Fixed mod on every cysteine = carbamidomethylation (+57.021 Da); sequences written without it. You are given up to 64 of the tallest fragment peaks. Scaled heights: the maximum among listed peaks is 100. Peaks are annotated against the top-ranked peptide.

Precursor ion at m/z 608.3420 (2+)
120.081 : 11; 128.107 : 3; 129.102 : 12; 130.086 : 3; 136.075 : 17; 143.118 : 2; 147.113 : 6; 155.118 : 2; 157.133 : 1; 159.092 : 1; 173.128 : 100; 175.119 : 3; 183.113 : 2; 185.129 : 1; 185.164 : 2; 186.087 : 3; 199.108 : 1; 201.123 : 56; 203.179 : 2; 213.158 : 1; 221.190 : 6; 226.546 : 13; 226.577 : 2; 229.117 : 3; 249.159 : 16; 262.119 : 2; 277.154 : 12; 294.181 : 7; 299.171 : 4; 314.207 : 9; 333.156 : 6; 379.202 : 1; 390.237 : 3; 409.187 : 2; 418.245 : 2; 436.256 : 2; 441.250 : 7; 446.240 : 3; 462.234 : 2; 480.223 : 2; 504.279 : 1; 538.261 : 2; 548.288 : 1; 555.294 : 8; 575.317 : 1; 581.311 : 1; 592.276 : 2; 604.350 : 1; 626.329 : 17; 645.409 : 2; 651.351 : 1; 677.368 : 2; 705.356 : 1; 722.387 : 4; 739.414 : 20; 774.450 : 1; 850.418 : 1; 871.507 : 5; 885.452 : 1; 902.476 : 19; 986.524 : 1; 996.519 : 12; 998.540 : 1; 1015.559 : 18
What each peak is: 147.11 y1 +K | 294.18 y2 +F | 441.25 y3 +F | 555.29 y4 +N | 626.33 y5 +A | 739.41 y6 +I | 902.48 y7 +Y | 1015.56 y8 +L | 201.12 b2 +TV | 314.21 b3 +L | 129.10 y1-H2O | 130.09 y1-NH3 | 277.15 y2-NH3 | 538.26 y4-NH3 | 722.39 y6-NH3 | 885.45 y7-NH3 | 998.54 y8-NH3 | 183.11 b2-H2O | 173.13 a2 | 157.13 internal IA-CO | 185.13 internal IA | 185.16 internal VL-CO | 186.09 internal AN | 213.16 internal VL | 262.12 internal NF | 299.17 internal IAN | 333.16 internal ANF | 390.24 internal LYI | 409.19 internal NFF | 446.24 internal IANF | 462.23 internal YIAN | 480.22 internal ANFF | 120.08 imm F | 136.08 imm Y
Candidate: TVLYIANFFK
Posterior probability: 99%
Other candidates: none close
Modified residues: none | Calculated monoisotopic mass: 1214.6699 Da | Error: -0.4 ppm | Backbone bonds with an ion: 8 of 9 | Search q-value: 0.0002 | From protein: Dipeptidyl aminopeptidase/acylaminoacyl peptidase (Ferpe_1527, H9UDK2) | Organism: Fervidobacterium pennivorans | Order not shown by the fragments: T1-V2

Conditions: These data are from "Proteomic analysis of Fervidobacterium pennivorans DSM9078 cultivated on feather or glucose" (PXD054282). Origin (species): Fervidobacterium pennivorans DSM 9078. Sample details: strain: DSM 9078; genome: CP003260. The digesting enzyme was trypsin. Which instrument? Orbitrap Exploris 480.